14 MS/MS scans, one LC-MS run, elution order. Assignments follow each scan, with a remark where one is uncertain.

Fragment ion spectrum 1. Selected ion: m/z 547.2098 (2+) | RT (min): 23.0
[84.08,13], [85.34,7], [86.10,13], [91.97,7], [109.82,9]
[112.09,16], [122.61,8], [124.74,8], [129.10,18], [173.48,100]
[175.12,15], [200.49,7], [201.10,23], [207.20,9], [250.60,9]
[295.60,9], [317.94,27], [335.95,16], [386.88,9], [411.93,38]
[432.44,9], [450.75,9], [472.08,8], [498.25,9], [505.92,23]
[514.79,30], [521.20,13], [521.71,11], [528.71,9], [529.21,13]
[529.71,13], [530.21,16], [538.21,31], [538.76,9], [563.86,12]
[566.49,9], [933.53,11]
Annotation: no assignments
Peptide call: unidentified

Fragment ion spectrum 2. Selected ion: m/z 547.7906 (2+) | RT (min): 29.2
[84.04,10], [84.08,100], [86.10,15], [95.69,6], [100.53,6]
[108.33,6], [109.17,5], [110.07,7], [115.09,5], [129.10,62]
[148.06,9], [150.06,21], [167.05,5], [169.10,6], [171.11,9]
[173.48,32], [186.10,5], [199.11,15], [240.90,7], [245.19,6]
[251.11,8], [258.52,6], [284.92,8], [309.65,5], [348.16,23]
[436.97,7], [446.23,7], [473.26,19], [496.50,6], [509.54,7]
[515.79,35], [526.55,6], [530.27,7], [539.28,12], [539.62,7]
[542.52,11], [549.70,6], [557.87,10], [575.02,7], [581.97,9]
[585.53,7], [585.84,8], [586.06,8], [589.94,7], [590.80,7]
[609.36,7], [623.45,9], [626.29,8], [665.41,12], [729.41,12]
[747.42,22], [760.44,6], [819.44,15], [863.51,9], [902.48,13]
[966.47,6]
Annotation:
mz,ion
84.08,Imm-K-NH3
86.10,Imm-L/I
150.06,y1+
251.11,y2+
348.16,y3+
473.26,b8++
515.79,p-CH4SO++
539.28,p-NH3++
729.41,b6-H2O+
747.42,b6+
819.44,y7+
902.48,y8-CH4SO+
966.47,y8+
Peptide call: KM[Oxidation]TRITPTM [probable, 95%]
Intensity explained: 43%

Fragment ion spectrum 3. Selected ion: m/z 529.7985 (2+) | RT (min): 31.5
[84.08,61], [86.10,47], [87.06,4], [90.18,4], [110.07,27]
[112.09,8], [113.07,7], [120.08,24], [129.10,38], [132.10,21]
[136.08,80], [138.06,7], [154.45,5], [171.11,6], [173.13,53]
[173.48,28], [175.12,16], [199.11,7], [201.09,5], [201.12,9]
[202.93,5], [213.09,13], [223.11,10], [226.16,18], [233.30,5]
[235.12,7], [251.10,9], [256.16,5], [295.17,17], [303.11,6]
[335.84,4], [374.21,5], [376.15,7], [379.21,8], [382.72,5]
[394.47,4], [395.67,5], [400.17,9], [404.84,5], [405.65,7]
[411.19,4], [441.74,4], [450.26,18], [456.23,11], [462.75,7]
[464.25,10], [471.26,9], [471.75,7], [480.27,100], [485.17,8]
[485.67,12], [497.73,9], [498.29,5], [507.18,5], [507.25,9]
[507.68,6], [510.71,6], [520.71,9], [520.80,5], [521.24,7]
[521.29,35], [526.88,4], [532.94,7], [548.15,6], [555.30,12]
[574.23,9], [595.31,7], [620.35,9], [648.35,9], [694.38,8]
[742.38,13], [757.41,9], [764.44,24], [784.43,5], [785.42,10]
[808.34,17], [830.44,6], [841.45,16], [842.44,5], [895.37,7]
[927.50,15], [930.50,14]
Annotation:
mz,ion
84.08,Imm-K-NH3
86.10,Imm-L/I
132.10,y1+
136.08,Imm-Y
226.16,b2+
295.17,y2+
374.21,b7-NH3++
376.15,int(PDY)
382.72,b7++
411.19,int(PTPD)
464.25,b8++
507.25,y4+
520.80,p-H2O++
521.29,p-NH3++
764.44,b7+
927.50,b8+
930.50,y8+
Peptide call: KPKPTPDYL [favoured, 75%]; else another sequence or form [outside chance, 25%]

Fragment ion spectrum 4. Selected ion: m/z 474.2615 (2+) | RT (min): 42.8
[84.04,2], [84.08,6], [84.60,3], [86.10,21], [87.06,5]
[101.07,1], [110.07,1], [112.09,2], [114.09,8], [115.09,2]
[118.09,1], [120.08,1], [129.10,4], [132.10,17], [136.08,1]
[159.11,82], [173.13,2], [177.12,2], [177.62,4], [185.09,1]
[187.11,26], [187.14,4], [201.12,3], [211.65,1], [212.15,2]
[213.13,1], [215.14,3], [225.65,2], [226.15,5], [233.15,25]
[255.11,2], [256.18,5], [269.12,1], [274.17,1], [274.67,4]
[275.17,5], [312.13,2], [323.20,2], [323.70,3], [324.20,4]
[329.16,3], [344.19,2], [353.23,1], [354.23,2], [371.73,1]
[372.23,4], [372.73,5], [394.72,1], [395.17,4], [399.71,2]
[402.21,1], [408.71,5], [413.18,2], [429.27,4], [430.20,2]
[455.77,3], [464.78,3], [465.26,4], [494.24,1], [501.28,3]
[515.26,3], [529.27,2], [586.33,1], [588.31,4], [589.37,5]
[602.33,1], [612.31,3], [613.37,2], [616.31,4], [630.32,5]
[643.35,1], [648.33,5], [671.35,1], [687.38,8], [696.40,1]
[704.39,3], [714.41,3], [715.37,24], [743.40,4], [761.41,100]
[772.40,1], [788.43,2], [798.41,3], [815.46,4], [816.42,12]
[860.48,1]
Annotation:
mz,ion
86.10,Imm-L/I
112.09,Imm-R-NH3
114.09,y1-H2O+
132.10,y1+
159.11,a2+
173.13,int(TV-CO)
187.11,b2+
201.12,int(TV)
215.14,y2-H2O+
233.15,y2+
329.16,int(GDR)
399.71,b8-H2O++
408.71,b8++
430.20,int(GDRT)
465.26,p-H2O++
515.26,b5+
588.31,a6+
589.37,y5+
616.31,b6+
687.38,a7+
704.39,y6+
715.37,b7+
743.40,y7-H2O+
761.41,y7+
788.43,a8+
798.41,b8-H2O+
816.42,b8+
860.48,y8+
Peptide call: SVGDRTVTL [secure, 99%]
Intensity explained: 72%

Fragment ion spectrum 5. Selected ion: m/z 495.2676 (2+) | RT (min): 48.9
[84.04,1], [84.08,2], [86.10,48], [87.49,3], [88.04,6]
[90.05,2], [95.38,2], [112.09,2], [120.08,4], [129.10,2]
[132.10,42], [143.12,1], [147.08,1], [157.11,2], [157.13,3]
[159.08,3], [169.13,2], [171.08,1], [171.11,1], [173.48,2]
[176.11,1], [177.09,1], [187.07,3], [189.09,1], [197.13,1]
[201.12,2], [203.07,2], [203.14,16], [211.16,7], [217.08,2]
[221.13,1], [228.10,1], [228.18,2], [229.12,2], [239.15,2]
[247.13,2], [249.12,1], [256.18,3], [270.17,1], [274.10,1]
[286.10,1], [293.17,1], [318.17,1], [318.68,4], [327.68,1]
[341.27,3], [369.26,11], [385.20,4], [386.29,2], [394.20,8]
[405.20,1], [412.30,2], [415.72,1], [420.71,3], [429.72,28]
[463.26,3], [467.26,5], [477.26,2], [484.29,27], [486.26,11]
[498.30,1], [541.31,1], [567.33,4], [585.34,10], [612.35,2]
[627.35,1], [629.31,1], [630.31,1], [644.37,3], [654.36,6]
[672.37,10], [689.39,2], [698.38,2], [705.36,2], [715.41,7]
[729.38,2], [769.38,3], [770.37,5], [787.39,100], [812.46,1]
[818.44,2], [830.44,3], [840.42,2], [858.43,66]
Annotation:
mz,ion
86.10,Imm-L/I
88.04,Imm-D
112.09,Imm-R-NH3
132.10,y1+
159.08,int(DA-CO)
171.08,int(TS-H2O)
187.07,int(DA)
189.09,int(TS)
201.12,int(LD-CO)
203.07,int(SD)
203.14,y2+
217.08,int(DT)
228.18,a2+
229.12,int(LD)
239.15,b2-NH3+
256.18,b2+
274.10,int(SDA)
293.17,b5++
318.17,y3+
327.68,b6-H2O++
341.27,a3+
369.26,b3+
385.20,b7-H2O++
394.20,b7++
405.20,y4+
420.71,b8-H2O++
429.72,b8++
467.26,b4-NH3+
484.29,b4+
486.26,p-H2O++
567.33,b5-H2O+
585.34,b5+
644.37,a6+
654.36,b6-H2O+
672.37,b6+
769.38,b7-H2O+
770.37,b7-NH3+
787.39,b7+
830.44,a8+
840.42,b8-H2O+
858.43,b8+
Peptide call: RVLDTSDAL [probable, 95%]
Intensity explained: 84%

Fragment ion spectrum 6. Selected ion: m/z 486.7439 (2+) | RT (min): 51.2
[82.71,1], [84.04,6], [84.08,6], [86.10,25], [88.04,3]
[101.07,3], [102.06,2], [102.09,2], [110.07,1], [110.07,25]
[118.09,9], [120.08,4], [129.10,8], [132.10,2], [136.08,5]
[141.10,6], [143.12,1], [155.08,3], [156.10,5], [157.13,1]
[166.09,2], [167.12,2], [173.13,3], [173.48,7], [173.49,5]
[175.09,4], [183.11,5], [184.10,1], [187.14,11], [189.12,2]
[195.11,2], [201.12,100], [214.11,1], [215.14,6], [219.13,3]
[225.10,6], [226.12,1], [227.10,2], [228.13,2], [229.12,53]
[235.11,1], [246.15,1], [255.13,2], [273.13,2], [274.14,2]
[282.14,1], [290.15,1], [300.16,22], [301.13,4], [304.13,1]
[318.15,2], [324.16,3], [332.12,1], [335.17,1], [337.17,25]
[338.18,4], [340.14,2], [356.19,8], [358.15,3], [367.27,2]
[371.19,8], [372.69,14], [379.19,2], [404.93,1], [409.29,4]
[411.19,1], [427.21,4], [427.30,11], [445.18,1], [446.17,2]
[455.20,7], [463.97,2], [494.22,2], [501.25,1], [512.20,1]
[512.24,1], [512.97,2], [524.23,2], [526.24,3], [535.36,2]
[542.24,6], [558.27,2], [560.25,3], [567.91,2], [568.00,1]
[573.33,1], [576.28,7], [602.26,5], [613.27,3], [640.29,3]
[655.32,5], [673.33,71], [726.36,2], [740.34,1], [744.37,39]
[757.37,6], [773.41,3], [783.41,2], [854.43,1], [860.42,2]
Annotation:
mz,ion
86.10,Imm-L/I
88.04,a1+
110.07,Imm-H
132.10,y1+
136.08,Imm-Y
155.08,int(PG)
201.12,a2+
219.13,y2+
225.10,int(HS)
226.12,int(APG)
229.12,b2+
273.13,int(YH-CO)
282.14,b3-H2O+
300.16,b3+
301.13,int(YH)
318.15,int(PGY)
337.17,y6++
338.18,y3-H2O+
356.19,y3+
358.15,int(GYH)
372.69,y7++
445.18,int(GYHS)
455.20,int(PGYH)
501.25,y4-H2O+
542.24,int(PGYHS)
558.27,y5-H2O+
576.28,y5+
655.32,y6-H2O+
673.33,y6+
726.36,y7-H2O+
744.37,y7+
Peptide call: DIAPGYHSI [probable, 90%]
Intensity explained: 68%

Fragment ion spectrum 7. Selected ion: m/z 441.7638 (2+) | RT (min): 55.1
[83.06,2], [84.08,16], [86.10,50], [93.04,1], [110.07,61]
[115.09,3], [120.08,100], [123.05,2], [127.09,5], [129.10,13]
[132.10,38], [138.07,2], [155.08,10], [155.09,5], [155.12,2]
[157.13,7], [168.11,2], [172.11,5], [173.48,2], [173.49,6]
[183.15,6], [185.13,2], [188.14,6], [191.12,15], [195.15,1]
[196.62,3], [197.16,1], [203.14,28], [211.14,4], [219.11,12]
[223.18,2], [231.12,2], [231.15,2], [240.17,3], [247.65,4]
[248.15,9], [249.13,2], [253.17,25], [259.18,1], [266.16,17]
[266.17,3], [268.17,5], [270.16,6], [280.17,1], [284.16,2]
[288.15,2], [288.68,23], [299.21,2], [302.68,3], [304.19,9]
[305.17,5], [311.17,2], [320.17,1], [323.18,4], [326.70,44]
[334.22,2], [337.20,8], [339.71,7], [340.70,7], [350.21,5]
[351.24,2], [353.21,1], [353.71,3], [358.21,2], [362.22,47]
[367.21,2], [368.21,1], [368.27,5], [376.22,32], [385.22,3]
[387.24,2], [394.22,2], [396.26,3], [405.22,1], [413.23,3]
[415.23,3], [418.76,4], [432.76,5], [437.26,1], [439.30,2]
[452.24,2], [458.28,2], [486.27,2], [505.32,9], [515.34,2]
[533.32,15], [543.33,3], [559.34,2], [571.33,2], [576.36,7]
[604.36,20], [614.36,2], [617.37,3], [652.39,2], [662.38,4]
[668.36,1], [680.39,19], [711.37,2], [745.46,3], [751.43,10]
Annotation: no assignments
Peptide call: none found

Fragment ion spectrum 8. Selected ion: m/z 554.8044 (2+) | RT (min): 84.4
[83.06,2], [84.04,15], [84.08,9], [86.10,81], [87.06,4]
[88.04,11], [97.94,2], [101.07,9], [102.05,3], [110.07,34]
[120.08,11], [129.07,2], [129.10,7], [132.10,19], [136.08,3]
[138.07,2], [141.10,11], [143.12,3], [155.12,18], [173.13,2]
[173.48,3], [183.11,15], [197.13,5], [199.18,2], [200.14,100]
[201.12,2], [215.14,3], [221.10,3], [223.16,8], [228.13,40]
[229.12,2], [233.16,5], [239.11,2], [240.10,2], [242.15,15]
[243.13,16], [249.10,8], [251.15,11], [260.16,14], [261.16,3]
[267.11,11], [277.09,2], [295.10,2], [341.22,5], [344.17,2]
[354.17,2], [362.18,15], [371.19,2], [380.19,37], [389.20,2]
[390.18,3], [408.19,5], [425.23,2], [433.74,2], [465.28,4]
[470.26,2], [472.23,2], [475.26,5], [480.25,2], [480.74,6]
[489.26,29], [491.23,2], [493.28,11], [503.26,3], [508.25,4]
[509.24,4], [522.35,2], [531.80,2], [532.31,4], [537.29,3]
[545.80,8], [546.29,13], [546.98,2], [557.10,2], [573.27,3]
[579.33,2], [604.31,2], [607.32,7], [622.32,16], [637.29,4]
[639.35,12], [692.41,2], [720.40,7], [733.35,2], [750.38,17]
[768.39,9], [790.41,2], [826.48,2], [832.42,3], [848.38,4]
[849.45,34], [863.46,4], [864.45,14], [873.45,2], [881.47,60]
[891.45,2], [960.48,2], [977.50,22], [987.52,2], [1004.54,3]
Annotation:
mz,ion
84.04,Imm-E-H2O
86.10,Imm-L/I
87.06,Imm-N
101.07,Imm-Q
102.05,Imm-E
110.07,Imm-H
132.10,y1+
200.14,a2+
223.16,int(IH-CO)
228.13,b2+
242.15,y2-H2O+
243.13,y2-NH3+
251.15,int(IH)
260.16,y2+
341.22,b3+
380.19,y3-NH3+
425.23,b7++
470.26,b4+
480.25,b8-H2O++
480.74,b8-NH3++
489.26,b8++
493.28,y4-NH3+
508.25,int(EIHQ)
509.24,int(EEIH)
545.80,p-H2O++
546.29,p-NH3++
622.32,y5-NH3+
639.35,y5+
750.38,y6-H2O+
768.39,y6+
832.42,b7-NH3+
849.45,b7+
863.46,y7-H2O+
864.45,y7-NH3+
881.47,y7+
960.48,b8-NH3+
977.50,b8+
Peptide call: LNIEEIHQL [probable, 85%]; else another sequence or form [outside chance, 15%]
Intensity explained: 72%

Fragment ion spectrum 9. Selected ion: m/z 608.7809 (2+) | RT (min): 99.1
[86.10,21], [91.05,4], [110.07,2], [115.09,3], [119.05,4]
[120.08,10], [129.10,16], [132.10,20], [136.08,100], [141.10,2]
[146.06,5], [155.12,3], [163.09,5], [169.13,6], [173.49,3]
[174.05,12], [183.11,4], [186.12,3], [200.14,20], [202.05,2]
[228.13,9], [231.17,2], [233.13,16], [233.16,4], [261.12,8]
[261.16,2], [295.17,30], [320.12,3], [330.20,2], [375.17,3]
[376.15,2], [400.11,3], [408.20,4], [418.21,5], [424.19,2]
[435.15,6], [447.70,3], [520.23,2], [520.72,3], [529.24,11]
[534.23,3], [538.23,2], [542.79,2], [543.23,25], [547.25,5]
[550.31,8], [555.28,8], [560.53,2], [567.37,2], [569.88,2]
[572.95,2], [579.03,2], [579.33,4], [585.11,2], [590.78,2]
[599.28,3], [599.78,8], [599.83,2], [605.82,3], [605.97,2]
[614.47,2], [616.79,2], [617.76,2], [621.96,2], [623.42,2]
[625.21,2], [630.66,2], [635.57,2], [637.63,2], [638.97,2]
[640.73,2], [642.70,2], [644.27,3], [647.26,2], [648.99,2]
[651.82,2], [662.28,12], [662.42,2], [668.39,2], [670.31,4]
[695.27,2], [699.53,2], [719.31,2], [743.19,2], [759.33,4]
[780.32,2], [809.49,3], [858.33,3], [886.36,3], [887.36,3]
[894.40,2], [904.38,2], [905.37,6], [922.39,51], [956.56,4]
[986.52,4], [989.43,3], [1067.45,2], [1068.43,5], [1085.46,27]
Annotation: no assignments
Peptide call: no peptide assigned

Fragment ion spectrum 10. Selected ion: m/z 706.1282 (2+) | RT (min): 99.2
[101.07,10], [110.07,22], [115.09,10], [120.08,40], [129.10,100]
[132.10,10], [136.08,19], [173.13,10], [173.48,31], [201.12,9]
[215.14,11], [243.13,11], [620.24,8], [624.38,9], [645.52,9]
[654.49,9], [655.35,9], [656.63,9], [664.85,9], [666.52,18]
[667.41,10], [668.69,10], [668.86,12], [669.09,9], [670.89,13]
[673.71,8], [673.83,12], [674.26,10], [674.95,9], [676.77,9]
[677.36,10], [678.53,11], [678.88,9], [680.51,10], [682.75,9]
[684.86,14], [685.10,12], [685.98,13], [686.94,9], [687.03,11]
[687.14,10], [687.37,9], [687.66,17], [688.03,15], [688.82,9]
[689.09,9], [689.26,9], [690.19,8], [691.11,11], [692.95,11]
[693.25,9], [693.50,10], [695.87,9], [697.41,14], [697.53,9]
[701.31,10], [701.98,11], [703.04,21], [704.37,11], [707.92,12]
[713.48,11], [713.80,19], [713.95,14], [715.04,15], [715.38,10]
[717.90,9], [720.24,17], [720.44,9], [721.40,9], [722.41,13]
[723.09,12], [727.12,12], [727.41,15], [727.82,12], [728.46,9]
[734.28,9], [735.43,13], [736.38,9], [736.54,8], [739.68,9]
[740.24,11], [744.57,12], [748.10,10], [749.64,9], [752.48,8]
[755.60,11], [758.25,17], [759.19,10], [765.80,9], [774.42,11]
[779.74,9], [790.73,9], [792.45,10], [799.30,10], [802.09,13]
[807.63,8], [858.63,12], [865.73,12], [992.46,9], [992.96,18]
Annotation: no assignments
Peptide call: unknown

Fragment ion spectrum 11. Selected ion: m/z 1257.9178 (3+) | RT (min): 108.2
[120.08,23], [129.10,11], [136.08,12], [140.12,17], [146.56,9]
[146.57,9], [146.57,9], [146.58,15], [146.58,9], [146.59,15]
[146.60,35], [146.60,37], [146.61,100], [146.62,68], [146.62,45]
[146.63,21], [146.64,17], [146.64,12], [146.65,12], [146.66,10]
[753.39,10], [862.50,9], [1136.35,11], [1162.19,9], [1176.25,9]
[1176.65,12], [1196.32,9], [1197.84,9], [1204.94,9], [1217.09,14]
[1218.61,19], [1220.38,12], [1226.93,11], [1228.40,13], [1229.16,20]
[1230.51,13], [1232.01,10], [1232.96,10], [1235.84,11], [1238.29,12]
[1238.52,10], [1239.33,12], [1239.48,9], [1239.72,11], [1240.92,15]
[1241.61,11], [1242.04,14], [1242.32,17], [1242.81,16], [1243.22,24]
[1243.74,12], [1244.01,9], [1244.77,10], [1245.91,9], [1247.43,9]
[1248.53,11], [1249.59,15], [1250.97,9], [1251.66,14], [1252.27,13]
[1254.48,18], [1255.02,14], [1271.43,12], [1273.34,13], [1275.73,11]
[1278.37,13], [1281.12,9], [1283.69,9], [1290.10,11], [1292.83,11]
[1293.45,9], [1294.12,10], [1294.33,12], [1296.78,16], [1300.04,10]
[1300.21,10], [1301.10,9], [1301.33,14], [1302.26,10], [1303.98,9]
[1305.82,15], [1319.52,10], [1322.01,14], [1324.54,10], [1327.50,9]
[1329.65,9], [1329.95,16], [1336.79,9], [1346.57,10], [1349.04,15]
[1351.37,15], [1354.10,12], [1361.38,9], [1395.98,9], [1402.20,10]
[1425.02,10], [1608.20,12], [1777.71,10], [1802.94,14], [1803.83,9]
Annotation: no assignments
Peptide call: no peptide assigned

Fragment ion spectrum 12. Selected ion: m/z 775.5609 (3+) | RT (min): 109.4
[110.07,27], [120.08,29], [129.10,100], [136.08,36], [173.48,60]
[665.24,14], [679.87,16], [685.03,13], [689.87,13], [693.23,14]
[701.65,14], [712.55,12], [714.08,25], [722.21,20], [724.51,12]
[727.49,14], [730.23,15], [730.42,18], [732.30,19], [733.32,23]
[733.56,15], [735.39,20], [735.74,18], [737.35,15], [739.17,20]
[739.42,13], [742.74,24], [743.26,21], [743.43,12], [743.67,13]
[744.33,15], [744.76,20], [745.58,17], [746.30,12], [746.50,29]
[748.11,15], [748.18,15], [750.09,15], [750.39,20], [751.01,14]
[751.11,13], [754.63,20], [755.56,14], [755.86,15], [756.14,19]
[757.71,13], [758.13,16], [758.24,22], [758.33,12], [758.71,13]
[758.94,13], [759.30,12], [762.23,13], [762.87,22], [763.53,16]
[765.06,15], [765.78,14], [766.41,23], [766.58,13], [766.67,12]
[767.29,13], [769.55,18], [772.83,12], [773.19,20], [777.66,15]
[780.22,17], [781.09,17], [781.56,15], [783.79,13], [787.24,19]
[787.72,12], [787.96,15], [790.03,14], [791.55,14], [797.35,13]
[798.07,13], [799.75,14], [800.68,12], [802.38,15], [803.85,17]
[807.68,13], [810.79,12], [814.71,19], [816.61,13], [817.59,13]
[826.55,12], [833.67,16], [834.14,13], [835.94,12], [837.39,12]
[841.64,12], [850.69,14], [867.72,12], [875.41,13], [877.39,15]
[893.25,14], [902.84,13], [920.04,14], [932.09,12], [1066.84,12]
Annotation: no assignments
Peptide call: no peptide assigned

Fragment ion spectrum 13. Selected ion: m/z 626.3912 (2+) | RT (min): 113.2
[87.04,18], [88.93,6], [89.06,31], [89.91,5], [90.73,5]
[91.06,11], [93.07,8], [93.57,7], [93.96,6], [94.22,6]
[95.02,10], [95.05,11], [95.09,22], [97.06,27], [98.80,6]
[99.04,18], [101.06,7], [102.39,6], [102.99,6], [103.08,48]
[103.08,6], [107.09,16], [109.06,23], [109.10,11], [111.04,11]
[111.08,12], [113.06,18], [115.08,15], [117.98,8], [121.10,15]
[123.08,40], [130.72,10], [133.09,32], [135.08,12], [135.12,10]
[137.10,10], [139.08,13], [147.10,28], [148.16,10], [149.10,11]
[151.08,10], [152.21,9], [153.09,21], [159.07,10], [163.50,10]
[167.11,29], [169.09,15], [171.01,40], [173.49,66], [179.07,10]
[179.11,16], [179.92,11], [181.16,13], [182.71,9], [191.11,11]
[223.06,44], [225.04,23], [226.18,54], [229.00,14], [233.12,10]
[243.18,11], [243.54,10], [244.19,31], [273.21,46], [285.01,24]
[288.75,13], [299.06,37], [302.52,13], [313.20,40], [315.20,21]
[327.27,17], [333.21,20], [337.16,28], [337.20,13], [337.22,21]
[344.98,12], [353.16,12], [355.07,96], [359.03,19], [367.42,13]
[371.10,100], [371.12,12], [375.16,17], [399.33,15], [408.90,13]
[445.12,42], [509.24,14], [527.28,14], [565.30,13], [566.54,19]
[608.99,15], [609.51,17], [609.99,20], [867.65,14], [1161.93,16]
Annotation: no assignments
Peptide call: no peptide assigned

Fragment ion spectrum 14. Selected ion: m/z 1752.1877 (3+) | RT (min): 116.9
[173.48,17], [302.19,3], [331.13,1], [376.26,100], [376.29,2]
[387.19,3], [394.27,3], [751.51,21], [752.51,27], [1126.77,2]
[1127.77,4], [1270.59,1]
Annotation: no assignments
Peptide call: unidentified

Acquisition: Sample from Homo sapiens. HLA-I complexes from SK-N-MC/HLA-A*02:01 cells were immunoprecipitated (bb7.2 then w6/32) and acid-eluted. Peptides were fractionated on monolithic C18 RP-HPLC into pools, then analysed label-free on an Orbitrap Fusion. Recorded for this sample: run type: fraction series; strain: SK-N-MC expressing HLA-A*02:01; material: cells; health: Ewing sarcoma; treatment: interferon gamma; dose: 100 IU/mL; time: 24 h; extract: HLA class I peptides (bb7.2 immunoprecipitation); fraction: 5. Protease treatment was omitted before the peptides were measured. Data were collected with HCD fragmentation on Orbitrap Fusion.